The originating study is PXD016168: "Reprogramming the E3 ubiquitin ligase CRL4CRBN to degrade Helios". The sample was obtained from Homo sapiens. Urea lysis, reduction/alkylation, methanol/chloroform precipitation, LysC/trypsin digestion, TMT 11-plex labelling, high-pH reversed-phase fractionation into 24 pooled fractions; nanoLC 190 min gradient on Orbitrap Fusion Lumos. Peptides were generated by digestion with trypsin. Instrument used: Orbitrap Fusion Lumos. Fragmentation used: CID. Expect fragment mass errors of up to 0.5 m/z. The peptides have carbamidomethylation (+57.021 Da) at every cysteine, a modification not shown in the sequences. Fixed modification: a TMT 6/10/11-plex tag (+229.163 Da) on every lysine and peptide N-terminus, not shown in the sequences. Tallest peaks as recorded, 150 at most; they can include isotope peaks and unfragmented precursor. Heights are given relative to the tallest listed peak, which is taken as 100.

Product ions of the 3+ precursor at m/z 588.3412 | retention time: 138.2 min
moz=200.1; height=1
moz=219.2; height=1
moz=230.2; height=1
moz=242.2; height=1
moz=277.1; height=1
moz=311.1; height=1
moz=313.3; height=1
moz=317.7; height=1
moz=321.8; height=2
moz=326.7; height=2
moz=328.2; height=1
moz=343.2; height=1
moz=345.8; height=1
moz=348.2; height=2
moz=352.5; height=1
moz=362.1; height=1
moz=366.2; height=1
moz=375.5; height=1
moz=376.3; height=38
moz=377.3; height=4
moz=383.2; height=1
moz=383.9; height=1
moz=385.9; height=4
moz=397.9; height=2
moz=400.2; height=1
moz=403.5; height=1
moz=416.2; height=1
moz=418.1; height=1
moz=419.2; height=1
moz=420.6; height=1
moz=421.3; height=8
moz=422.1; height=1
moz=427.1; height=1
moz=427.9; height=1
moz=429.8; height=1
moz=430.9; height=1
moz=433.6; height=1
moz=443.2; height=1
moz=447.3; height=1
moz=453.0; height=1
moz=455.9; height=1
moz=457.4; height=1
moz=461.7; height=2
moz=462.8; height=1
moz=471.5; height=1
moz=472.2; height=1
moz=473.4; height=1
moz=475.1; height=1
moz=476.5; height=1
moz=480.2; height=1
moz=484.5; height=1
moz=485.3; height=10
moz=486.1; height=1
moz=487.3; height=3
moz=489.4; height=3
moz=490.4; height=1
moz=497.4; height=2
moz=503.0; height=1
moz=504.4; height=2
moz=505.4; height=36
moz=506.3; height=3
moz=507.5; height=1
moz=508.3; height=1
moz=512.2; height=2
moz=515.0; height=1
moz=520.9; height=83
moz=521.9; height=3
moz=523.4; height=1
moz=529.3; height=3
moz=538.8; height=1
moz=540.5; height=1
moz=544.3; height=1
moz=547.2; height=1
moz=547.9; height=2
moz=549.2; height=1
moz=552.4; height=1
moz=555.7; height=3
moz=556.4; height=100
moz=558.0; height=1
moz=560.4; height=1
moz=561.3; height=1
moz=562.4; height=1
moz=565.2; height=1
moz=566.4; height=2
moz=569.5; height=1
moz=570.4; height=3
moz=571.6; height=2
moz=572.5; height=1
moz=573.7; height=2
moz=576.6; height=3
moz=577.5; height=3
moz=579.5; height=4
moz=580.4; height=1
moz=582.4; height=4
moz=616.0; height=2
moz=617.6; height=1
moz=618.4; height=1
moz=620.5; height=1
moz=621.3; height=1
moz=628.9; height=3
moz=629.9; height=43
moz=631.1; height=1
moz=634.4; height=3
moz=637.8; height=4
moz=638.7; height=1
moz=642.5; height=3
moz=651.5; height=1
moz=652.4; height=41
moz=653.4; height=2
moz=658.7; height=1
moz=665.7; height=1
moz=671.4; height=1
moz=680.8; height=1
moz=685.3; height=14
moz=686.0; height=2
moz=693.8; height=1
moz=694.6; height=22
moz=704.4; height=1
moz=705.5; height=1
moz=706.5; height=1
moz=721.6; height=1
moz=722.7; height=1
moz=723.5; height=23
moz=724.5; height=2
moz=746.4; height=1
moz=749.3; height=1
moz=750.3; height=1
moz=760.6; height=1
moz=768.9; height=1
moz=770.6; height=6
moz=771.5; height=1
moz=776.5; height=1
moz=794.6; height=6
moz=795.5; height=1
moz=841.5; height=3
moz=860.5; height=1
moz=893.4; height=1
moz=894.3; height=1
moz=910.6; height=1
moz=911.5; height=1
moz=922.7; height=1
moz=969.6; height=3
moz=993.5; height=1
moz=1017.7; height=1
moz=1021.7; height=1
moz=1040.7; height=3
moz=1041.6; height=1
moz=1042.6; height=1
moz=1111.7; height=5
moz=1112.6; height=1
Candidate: DALLQAQAAFEK
ID confidence: 0.99
Formula: C74[13C]8H133N17[15N]2O23; Calculated mass: 1762.0031 Da; Bonds covered: 9 of 11; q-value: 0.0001; Source protein: Tonsoku-like protein (TONSL, Q96HA7); Precursor neutral mass: 1762.002 Da; Order not shown by the fragments: D1-L3
Ion assignments:
- y(1), 376.3
- y(1) isotope, 377.3
- b(6)++, 421.3
- b(7)++, 485.3
- y(2)-H2O, 487.3
- y(7)++, 497.4
- y(2), 505.4
- y(2) isotope, 506.3
- b(8)++, 520.9
- b(3), 529.3
- b(9)++, 556.4
- b(10)++, 629.9
- y(3)-H2O, 634.4
- b(4), 642.5
- y(3), 652.4
- y(3) isotope, 653.4
- b(11)-H2O++, 685.3
- b(11)++, 694.6
- y(4), 723.5
- y(4) isotope, 724.5
- b(5), 770.6
- b(5) isotope, 771.5
- y(5), 794.6
- y(5) isotope, 795.5
- b(6), 841.5
- b(7), 969.6
- b(8), 1040.7
- b(8) isotope, 1041.6
- b(9), 1111.7
- b(9) isotope, 1112.6